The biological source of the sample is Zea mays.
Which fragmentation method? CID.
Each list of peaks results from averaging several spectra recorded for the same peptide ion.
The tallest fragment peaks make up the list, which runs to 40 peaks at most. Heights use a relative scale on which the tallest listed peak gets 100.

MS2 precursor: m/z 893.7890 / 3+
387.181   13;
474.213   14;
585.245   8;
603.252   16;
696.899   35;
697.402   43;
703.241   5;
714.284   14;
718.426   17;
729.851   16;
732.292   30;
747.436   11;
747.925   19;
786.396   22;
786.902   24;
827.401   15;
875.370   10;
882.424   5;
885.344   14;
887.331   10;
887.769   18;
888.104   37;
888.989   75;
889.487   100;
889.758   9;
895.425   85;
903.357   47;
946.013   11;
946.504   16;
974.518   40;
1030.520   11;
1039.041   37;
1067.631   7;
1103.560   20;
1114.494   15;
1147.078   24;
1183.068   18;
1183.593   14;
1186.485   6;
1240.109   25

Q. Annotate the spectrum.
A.
718.426 y6
1067.631 y9 +HVL
696.899 y12^2 +PEV
888.989 y15^2 +PWT
946.013 y16^2 +N
974.518 y17^2 +G
1039.041 y18^2 +E
1103.560 y19^2 +E
1147.078 y20^2 +S
1240.109 y22^2 +DA
387.181 b4
474.213 b5 +S
603.252 b6 +E
732.292 b7 +E
903.357 b9 +GN
1186.485 b11 +PW
875.370 b16^2
1030.520 y18-NH3^2
585.245 b6-H2O
714.284 b7-H2O
885.344 b9-H2O
887.769 p-H2O^3
888.104 p-NH3^3
697.402 y12^2 isotope
889.487 y15^2 isotope
946.504 y16^2 isotope

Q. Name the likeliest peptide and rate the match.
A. TVDASEEGNPWTPEVHVLPIHVPR
ID confidence: 99%

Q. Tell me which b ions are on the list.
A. b4, b5, b6, b7, b9, b11 and b16.

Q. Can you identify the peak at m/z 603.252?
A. Assignment for m/z 603.252: b6, i.e. the first 6 residues (TVDASE), charge 1+.